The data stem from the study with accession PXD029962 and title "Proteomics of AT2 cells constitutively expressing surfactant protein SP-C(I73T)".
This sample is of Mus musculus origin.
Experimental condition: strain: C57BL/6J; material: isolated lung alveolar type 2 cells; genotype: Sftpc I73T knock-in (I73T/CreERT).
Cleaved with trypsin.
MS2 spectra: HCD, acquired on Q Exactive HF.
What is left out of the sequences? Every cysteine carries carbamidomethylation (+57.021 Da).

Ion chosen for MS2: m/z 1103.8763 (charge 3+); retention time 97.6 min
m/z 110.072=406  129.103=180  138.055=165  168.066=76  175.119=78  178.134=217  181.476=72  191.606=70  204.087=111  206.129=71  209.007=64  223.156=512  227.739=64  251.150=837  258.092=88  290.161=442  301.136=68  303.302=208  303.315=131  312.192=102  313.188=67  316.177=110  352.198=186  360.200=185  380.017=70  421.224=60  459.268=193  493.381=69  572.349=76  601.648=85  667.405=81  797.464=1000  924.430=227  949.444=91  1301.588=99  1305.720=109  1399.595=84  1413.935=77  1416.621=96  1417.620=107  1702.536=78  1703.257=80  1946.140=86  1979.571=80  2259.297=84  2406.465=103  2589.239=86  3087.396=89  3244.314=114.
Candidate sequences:
1. HLTPITLELGGKNPCYVDDNCDPQIVANR, probability 90%
Backbone bonds with an ion: 9 of 28; Source protein: Aldehyde dehydrogenase family 3 member B1 (Aldh3b1, Q80VQ0); Position in protein: 203-231; Observed mass: 3308.607 Da; Order taken from the database: H1-L2, P4-V17, D19-D22, P23-Q24, A27-N28
Marked peaks: 110.07 (immonium H); 175.12 (y1); 223.16 (a2); 251.15 (b2); 258.09 (internal PC); 312.19 (internal LTP); 352.20 (b3); 360.20 (y3); 459.27 (y4); 572.35 (y5); 667.41 (internal PITLEL); 797.46 (y7); 1301.59 (y11); 1399.60 (y12-17); 1416.62 (y12); 1417.62 (y12 M+1)